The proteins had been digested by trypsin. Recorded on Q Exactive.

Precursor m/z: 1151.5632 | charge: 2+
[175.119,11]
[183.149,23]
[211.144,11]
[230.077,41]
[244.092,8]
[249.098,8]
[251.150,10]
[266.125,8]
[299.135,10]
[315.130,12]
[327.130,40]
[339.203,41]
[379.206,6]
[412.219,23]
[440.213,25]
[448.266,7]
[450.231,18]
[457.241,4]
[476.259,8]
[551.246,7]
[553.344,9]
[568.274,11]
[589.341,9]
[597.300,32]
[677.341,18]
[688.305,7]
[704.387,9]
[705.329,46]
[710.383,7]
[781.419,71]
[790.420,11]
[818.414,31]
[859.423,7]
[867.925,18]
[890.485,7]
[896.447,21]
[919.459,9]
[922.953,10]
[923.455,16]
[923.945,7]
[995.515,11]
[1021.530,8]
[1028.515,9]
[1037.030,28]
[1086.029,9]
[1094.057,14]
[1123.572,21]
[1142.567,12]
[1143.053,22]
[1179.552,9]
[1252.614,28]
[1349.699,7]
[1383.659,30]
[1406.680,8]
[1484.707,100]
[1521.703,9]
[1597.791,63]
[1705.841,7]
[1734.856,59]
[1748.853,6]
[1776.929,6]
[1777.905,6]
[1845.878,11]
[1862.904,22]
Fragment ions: 175.119 (y1), 450.231 (y4), 597.300 (y5), 710.383 (y6), 781.419 (y7), 896.447 (y8), 995.515 (y9), 1123.572 (y10), 1252.614 (y11), 1383.659 (y12), 1484.707 (y13), 1597.791 (y14), 1734.856 (y15), 867.925 (y15(2+)), 1862.904 (y16), 1037.030 (y18(2+)), 1094.057 (y19(2+)), 230.077 (b2), 327.130 (b3), 440.213 (b4), 568.274 (b5), 705.329 (b6), 818.414 (b7), 919.459 (b8), 1179.552 (b10), 1406.680 (b12), 1521.703 (b13), 1705.841 (b15), 859.423 (y15-NH3(2+)), 1845.878 (y16-NH3), 922.953 (y16-H2O(2+)), 923.455 (y16-NH3(2+)), 1028.515 (y18-NH3(2+)), 551.246 (b5-NH3), 688.305 (b6-NH3), 299.135 (a3), 412.219 (a4), 677.341 (a6), 790.420 (a7), 1142.567 (precursor-H2O(2+)), 1143.053 (precursor-NH3(2+)), 183.149 (int(PI-CO)), 211.144 (int(PI)), 251.150 (int(HL)), 266.125 (int(QH)), 339.203 (int(PIQ)), 379.206 (int(IQH)), 476.259 (int(PIQH))
Top candidate: DNPIQHLTMEQVDAIFSSTR
P(correct): 0.99
Next best: none
Modified residues: none
Theoretical neutral mass: 2301.1059 Da
Explained intensity: 90%
Cleavages seen: 17 of 19